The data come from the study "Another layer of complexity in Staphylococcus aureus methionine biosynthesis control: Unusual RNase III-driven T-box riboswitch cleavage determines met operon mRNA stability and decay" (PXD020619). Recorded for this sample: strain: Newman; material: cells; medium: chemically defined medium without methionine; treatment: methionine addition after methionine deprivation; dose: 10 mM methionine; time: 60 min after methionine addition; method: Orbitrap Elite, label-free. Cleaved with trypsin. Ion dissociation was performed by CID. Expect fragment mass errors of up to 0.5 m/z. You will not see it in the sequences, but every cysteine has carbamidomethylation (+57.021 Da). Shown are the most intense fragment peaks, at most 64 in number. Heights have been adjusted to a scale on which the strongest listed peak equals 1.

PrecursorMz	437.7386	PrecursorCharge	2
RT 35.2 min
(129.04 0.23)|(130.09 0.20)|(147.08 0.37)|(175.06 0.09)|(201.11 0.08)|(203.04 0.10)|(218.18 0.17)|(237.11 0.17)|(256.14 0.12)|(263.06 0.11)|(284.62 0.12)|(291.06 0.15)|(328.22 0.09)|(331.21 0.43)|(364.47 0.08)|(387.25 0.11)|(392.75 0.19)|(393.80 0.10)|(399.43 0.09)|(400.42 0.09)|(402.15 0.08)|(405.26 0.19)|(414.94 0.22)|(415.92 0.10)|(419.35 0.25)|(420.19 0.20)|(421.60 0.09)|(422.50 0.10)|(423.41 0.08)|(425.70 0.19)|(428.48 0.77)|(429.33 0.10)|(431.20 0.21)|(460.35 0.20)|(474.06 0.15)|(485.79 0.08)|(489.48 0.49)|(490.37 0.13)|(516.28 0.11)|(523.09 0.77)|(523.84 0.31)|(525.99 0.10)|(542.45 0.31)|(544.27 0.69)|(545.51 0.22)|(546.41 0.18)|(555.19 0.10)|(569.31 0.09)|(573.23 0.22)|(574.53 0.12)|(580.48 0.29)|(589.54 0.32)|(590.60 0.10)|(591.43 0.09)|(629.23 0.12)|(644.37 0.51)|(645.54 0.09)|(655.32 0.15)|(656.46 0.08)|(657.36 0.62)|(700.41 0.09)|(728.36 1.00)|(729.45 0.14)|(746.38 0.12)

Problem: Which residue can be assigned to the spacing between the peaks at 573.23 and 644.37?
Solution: Delta = 71.14; match: alanine (A) (residue mass 71.04).

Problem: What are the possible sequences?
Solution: {"M(+15.99)T(-18.01)ALELAK": 0.90}

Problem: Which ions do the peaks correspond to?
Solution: 728.36 b7+; 428.48 precursor-H2O++; 544.27 b5+; 657.36 b6+; 644.37 y6+; 331.21 y3+; 147.08 y1+; 129.04 y1-H2O+; 573.23 y5+; 460.35 y4+; 218.18 y2+; 729.45 b7+ M+1; 203.04 a2+; 645.54 y6+ M+1; 201.11 y2-NH3+; 364.47 y7++

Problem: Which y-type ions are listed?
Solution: y1, y2, y3, y4, y5, y6 and y7.